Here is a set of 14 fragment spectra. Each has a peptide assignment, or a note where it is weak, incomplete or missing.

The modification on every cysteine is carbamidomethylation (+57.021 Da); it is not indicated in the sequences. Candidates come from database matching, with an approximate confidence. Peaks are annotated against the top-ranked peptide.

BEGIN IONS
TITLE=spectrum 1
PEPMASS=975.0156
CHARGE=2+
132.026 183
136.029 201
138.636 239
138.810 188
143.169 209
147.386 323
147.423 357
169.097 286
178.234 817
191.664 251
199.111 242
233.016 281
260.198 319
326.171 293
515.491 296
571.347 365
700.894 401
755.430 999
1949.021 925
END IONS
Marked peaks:
* 260.198 = y2
* 571.347 = y5
* 755.430 = y7
* 169.097 = b2
* 1949.021 = p
* 326.171 = internal PVE
Likeliest peptide: APSPVELEDQKPSPVDLK
Probability correct: 0.60
Next best: -

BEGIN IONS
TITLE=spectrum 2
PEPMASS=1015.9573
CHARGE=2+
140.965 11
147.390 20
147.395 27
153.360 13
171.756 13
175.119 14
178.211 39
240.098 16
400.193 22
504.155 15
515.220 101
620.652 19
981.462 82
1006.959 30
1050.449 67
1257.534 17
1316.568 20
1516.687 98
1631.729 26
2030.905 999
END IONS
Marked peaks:
* 175.119 = y1
* 981.462 = y9
* 1316.568 = y12
* 1516.687 = y14
* 1631.729 = y15
* 400.193 = b4
* 515.220 = b5
* 1050.449 = b10
* 1006.959 = p-H2O²⁺
* 2030.905 = p
Likeliest peptide: GRADDSIYGDIGEYSAGER
Probability correct: 0.90
Next best: -

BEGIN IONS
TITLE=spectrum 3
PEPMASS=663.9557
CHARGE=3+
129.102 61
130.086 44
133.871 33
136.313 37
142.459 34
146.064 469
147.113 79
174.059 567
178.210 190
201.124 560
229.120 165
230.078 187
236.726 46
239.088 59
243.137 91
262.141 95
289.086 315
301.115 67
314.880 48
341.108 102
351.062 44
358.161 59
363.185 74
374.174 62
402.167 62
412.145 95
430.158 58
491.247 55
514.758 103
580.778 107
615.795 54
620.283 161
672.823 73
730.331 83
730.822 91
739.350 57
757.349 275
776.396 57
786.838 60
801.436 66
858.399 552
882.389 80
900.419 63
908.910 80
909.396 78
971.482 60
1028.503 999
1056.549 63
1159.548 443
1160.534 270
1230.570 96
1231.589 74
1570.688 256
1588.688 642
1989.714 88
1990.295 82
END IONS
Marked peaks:
* 147.113 = y1
* 262.141 = y2
* 363.185 = y3
* 491.247 = y4
* 620.283 = y5
* 757.349 = y6
* 858.399 = y7
* 971.482 = y8
* 1028.503 = y9
* 514.758 = y9²⁺
* 1159.548 = y10
* 1230.570 = y11
* 615.795 = y11²⁺
* 672.823 = y12²⁺
* 730.331 = y13²⁺
* 1588.688 = y14
* 908.910 = y16²⁺
* 174.059 = b1
* 289.086 = b2
* 402.167 = b3
* 129.102 = y1-H2O
* 130.086 = y1-NH3
* 739.350 = y6-H2O
* 1570.688 = y14-H2O
* 146.064 = a1
* 374.174 = a3
* 201.124 = internal DL-CO
* 229.120 = internal DL
* 230.078 = internal DN
* 301.115 = internal DNA
* 358.161 = internal DLE
* 430.158 = internal EDNA
Likeliest peptide: [Acetyl]-MDLEDNAMGLTHEQTDK
Probability correct: 0.99
Next best: -

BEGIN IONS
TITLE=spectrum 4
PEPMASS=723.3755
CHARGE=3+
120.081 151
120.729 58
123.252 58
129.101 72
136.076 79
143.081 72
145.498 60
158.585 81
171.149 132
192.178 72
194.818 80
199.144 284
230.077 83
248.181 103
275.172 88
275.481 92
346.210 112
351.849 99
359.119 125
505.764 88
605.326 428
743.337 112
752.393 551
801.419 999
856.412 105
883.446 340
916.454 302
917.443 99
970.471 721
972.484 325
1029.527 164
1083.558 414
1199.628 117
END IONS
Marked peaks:
* 275.172 = y3
* 346.210 = y4
* 605.326 = y7
* 752.393 = y8
* 883.446 = y9
* 970.471 = y10
* 1083.558 = y11
* 199.144 = b2
* 972.484 = b10
* 129.101 = y1-H2O
* 171.149 = a2
* 120.081 = Imm-F
Likeliest peptide: VVLDLGCGTGILSMFSATAGAK
Probability correct: 0.90
Next best: -

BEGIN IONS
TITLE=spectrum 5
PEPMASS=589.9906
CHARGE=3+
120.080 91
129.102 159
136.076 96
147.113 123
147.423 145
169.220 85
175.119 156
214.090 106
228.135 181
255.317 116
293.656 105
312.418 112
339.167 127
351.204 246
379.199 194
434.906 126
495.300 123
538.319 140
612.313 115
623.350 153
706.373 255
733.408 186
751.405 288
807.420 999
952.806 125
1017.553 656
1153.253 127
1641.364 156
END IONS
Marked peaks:
* 147.113 = y1
* 706.373 = y7
* 807.420 = y8
* 1017.553 = y10
* 495.300 = b5
* 623.350 = b6
* 751.405 = b7
* 129.102 = y1-H2O
* 379.199 = b4-NH3
* 733.408 = b7-H2O
* 228.135 = internal VQ
Likeliest peptide: QPGLVQQPLTSNVTGTK
Probability correct: 0.90
Next best: -

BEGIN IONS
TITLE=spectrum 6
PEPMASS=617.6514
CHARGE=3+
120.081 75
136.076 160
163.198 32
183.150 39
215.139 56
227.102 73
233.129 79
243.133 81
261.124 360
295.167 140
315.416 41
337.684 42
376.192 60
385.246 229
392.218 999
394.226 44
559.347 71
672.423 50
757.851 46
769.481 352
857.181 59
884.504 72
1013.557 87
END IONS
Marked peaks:
* 559.347 = y5
* 672.423 = y6
* 769.481 = y7
* 385.246 = y7²⁺
* 884.504 = y8
* 1013.557 = y9
* 243.133 = b2
* 215.139 = a2
* 120.081 = Imm-F
* 136.076 = Imm-Y
Likeliest peptide: ELLFDGYEDPLLDLAK
Probability correct: 0.90
Next best: -

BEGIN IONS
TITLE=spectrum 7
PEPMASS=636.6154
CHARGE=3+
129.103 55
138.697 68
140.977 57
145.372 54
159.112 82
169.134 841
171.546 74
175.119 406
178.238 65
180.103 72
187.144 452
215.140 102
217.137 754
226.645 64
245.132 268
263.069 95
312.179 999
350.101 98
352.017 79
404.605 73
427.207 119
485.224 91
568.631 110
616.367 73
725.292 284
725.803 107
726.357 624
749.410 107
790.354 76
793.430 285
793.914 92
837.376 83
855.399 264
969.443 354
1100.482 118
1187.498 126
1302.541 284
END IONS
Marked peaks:
* 175.119 = y1
* 312.179 = y2
* 427.207 = y3
* 726.357 = y6
* 855.399 = y7
* 969.443 = y8
* 485.224 = y8²⁺
* 1100.482 = y9
* 1302.541 = y11
* 725.292 = y12²⁺
* 245.132 = b2
* 790.354 = b7-H2O
* 217.137 = a2
* 187.144 = internal TI-CO
* 215.140 = internal TI
* 263.069 = internal M[Oxidation]D
* 350.101 = internal M[Oxidation]DS
Likeliest peptide: LMTIM[Oxidation]DSMNEGELDHR
Probability correct: 0.99
Next best: -

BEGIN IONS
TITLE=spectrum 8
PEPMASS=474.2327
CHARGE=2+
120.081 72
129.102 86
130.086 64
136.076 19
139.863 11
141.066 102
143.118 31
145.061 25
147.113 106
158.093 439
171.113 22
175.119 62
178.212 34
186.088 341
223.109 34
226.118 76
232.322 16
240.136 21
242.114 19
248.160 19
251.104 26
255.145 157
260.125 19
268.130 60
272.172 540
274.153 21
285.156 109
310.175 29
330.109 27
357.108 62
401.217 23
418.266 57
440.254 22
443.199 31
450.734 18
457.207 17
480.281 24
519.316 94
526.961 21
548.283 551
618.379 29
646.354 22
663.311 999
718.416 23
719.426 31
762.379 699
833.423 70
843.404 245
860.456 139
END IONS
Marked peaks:
* 175.119 = y1
* 272.172 = y2
* 401.217 = y3
* 548.283 = y4
* 663.311 = y5
* 762.379 = y6
* 833.423 = y7
* 186.088 = b2
* 285.156 = b3
* 255.145 = y2-NH3
* 268.130 = b3-NH3
* 158.093 = a2
* 143.118 = internal AV-CO
* 171.113 = internal AV
* 120.081 = Imm-F
Likeliest peptide: NAVDFEPR
Probability correct: 0.99
Next best: -

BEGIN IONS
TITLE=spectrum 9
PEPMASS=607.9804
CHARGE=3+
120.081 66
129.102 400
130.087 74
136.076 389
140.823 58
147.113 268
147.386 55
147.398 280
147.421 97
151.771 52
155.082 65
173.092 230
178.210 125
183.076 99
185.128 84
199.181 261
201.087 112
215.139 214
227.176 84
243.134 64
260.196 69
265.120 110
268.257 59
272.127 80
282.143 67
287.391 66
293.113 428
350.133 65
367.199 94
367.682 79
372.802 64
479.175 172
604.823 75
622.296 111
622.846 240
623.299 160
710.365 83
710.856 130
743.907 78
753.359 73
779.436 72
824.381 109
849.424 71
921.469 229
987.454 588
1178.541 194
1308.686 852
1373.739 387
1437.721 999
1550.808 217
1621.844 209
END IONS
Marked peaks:
* 147.113 = y1
* 260.196 = y2
* 1308.686 = y11
* 1437.721 = y12
* 1550.808 = y13
* 1621.844 = y14
* 201.087 = b2
* 272.127 = b3
* 129.102 = y1-H2O
* 130.087 = y1-NH3
* 710.856 = y12-NH3²⁺
* 183.076 = b2-H2O
* 367.199 = b4-H2O
* 710.365 = b7-H2O
* 173.092 = a2
Likeliest peptide: EAALETIM[Oxidation]DRDSTILK
Probability correct: 0.90
Next best: -

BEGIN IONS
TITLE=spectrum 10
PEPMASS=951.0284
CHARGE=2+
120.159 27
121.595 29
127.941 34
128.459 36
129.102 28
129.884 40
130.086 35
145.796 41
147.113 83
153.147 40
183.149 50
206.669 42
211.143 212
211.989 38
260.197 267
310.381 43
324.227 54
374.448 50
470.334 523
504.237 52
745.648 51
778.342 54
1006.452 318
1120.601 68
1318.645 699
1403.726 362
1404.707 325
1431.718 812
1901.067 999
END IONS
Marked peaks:
* 147.113 = y1
* 260.197 = y2
* 470.334 = y4
* 778.342 = b6
* 1006.452 = b8
* 1318.645 = b11
* 1431.718 = b12
* 129.102 = y1-H2O
* 130.086 = y1-NH3
* 1403.726 = a12
* 183.149 = internal LP-CO
* 211.143 = internal LP
* 324.227 = internal LPL
Likeliest peptide: YRNTQDVELQALPLLK
Probability correct: 0.90
Next best: -

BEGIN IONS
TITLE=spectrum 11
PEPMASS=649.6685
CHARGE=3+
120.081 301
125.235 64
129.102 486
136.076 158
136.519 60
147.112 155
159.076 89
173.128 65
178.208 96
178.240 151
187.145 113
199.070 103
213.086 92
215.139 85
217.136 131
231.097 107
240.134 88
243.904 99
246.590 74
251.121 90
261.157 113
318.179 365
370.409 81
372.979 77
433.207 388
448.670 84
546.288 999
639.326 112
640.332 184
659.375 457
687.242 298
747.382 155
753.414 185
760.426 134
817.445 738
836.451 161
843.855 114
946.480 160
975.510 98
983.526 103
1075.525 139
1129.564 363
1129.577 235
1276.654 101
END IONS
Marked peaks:
* 147.112 = y1
* 261.157 = y2
* 318.179 = y3
* 433.207 = y4
* 546.288 = y5
* 659.375 = y6
* 760.426 = y7
* 817.445 = y8
* 946.480 = y9
* 1075.525 = y10
* 129.102 = y1-H2O
* 199.070 = b2-H2O
* 640.332 = b6-H2O
* 753.414 = b7-H2O
* 159.076 = internal GT
* 187.145 = internal LT-CO
* 213.086 = internal TE-H2O
* 215.139 = internal LT
* 231.097 = internal TE
Likeliest peptide: ESLEKALTEEGTLLDGNK
Probability correct: 0.99
Next best: -

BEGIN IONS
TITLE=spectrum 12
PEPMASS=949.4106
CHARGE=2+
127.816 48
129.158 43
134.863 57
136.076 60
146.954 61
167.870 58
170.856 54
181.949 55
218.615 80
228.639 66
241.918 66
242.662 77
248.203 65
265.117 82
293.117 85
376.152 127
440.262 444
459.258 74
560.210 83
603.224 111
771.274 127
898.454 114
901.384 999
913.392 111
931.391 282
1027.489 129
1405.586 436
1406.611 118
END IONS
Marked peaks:
* 440.262 = y4
* 898.454 = y10
* 1027.489 = y11
* 1405.586 = y14
* 293.117 = b2
* 376.152 = b3-H2O
* 265.117 = a2
* 136.076 = Imm-Y
Likeliest peptide: YETVSCMEGGSGAEPPAR
Probability correct: 0.90
Next best: -

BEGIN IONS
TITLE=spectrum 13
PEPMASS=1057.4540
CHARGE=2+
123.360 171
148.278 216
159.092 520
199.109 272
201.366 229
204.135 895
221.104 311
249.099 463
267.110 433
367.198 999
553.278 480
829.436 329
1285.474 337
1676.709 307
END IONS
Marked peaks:
* 204.135 = y2
* 367.198 = y3
* 553.278 = y4
* 829.436 = y6
* 267.110 = b2
* 1285.474 = b12
* 249.099 = b2-H2O
* 159.092 = Imm-W
Likeliest peptide: EHGDTADQCAEAYLWYGK
Probability correct: 0.90
Next best: -

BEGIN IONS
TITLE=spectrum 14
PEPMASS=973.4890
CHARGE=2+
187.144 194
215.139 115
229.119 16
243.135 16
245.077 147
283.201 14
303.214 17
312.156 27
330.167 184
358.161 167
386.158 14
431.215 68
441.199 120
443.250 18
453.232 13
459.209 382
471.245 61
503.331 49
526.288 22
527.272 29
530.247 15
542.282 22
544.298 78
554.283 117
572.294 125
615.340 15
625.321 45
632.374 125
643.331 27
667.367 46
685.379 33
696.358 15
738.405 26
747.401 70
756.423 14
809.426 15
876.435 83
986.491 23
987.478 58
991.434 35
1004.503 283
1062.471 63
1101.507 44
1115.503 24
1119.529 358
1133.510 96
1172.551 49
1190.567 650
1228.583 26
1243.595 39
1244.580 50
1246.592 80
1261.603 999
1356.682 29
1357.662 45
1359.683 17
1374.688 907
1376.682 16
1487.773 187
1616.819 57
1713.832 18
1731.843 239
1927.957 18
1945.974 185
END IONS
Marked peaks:
* 303.214 = y2
* 503.331 = y4
* 632.374 = y5
* 747.401 = y6
* 1004.503 = y8
* 1119.529 = y9
* 1190.567 = y10
* 1261.603 = y11
* 1374.688 = y12
* 1487.773 = y13
* 1616.819 = y14
* 1731.843 = y15
* 215.139 = b2
* 330.167 = b3
* 459.209 = b4
* 572.294 = b5
* 685.379 = b6
* 986.491 = y8-H2O
* 987.478 = y8-NH3
* 1172.551 = y10-H2O
* 1243.595 = y11-H2O
* 1244.580 = y11-NH3
* 1356.682 = y12-H2O
* 1357.662 = y12-NH3
* 1713.832 = y15-H2O
* 312.156 = b3-H2O
* 441.199 = b4-H2O
* 554.283 = b5-H2O
* 667.367 = b6-H2O
* 738.405 = b7-H2O
* 187.144 = a2
* 431.215 = a4
* 544.298 = a5
* 1945.974 = p
* 229.119 = internal ID
* 243.135 = internal EI
* 245.077 = internal DE
* 358.161 = internal IDE
* 471.245 = internal IDEI
Likeliest peptide: TIDEILAADQEDESLRK
Probability correct: 0.99
Next best: -

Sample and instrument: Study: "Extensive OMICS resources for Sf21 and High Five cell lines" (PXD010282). Species listed for the study: Spodoptera frugiperda and Trichoplusia ni. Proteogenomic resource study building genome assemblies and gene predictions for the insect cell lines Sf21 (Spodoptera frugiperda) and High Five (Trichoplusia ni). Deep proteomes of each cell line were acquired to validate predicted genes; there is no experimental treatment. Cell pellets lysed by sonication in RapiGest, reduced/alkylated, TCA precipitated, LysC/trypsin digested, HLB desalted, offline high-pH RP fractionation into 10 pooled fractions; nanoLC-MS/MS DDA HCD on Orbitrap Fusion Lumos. Protein digestion was performed with trypsin. Fragments with a clear isotope pattern were recalculated as singly charged ions.